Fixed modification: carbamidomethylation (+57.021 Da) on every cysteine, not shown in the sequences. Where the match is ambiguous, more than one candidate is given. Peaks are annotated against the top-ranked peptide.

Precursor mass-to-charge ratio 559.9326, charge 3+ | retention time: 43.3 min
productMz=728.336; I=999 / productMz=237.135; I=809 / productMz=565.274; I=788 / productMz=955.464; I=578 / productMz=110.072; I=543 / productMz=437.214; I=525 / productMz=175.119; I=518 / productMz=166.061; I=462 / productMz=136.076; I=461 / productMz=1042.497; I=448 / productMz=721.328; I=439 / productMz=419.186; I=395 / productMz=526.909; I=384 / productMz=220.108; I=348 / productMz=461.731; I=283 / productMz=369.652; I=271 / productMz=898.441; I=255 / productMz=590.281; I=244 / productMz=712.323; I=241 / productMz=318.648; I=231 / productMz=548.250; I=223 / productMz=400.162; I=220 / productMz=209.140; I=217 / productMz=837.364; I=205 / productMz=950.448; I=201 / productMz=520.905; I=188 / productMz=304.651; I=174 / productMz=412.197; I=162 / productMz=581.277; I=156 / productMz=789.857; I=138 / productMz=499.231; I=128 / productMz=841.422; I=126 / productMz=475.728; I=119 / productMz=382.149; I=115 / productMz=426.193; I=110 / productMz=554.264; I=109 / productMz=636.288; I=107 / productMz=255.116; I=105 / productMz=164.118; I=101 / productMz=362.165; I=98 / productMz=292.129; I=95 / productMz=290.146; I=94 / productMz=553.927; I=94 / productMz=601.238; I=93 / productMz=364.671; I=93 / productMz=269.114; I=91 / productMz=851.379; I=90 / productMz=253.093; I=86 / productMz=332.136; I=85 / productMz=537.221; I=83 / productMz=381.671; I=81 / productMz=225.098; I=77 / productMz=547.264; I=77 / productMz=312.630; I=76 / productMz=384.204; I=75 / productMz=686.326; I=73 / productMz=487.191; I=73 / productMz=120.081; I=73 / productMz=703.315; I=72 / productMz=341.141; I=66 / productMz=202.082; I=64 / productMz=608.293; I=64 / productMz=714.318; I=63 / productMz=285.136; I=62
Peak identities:
y1 +R	175.119
y2 +D	290.146
y3 +F	437.214
y4 +Q	565.274
y5 +Y	728.336
y5(2+)	364.671
y6 +L	841.422
y7 +G	898.441
y8 +G	955.464
y9 +S	1042.497
y10(2+) +H	590.281
y12(2+) +FD	721.328
y13(2+) +H	789.857
y13(3+)	526.909
b2 +VH	237.135
b3 +F	384.204
b4 +D	499.231
b5 +H	636.288
b5(2+)	318.648
b6(2+) +S	362.165
b8 +GG	837.364
b8(2+)	419.186
b9 +L	950.448
b9(2+)	475.728
y4-18	547.264
y4-17	548.250
y10-18(2+)	581.277
y12-18(2+)	712.323
b7-18(2+)	381.671
a2	209.140
a5	608.293
parent-18(3+)	553.927
internal SGG	202.082
internal HS	225.098
internal DH	253.093
internal HF	285.136
internal YQ	292.129
internal HFD	400.162
internal FDHS	487.191
internal HFDH	537.221
imm(H)	110.072
imm(F)	120.081
imm(Y)	136.076
parent-18(3+) M+1	554.264
Potential peptides: {"VHFDHSGGLYQFDR": 0.99}
Mods: none; Formula: C76H104N22O22; Calculated monoisotopic mass: 1676.7696 Da; Mass error: +3.8 ppm; Matched intensity: 79%; Bond coverage: 13 of 13; Protein: Acyl-coenzyme A thioesterase MBLAC2 (MBLAC2, Q68D91); Protein positions: 84-97; Organism: Homo sapiens; Observed mass: 1676.776 Da; Order taken from the database: none

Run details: Origin (species): Homo sapiens. How were the ions fragmented? By HCD.